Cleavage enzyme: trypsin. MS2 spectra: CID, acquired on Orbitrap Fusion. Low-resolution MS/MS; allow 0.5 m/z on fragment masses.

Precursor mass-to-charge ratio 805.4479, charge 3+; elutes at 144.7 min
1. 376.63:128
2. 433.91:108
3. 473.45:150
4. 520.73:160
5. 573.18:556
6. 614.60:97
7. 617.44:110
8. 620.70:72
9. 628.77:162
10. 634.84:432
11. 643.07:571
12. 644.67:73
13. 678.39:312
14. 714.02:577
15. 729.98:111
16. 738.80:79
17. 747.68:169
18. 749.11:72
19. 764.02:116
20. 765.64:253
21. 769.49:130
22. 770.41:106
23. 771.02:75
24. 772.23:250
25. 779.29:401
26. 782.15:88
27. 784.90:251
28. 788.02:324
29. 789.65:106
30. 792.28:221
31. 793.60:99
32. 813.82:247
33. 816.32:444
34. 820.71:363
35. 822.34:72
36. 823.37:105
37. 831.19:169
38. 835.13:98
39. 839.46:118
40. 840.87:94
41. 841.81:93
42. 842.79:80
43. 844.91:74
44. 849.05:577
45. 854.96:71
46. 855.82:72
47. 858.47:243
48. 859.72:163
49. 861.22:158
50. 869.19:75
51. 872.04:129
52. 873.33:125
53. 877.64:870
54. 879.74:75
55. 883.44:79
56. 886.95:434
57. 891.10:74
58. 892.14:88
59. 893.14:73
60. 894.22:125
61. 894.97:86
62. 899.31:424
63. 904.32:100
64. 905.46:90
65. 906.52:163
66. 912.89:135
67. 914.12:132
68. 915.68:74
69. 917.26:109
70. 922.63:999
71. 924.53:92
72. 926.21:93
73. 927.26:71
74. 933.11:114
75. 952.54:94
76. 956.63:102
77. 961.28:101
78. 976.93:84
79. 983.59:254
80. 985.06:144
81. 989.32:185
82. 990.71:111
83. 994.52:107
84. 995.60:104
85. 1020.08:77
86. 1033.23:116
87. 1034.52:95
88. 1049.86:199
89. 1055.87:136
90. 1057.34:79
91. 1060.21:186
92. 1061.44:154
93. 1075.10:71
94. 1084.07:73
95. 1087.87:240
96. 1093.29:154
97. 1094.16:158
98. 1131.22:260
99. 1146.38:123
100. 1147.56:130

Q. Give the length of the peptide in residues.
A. Residue count: 18.

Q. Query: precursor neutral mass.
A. A neutral mass of 2413.322 Da follows from (m/z − 1.00728) × 3.

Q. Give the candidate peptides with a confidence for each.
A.
#1 (tmt)-VGEVYQQLHAAMSQAPVK(tmt)	0.95

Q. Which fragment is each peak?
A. [(643.07, "y4"), (771.02, "y5"), (989.32, "y7"), (1060.21, "y8"), (1131.22, "y9"), (634.84, "y10++"), (1033.23, "b7"), (1146.38, "b8"), (779.29, "b12++"), (822.34, "b13++"), (749.11, "a5")]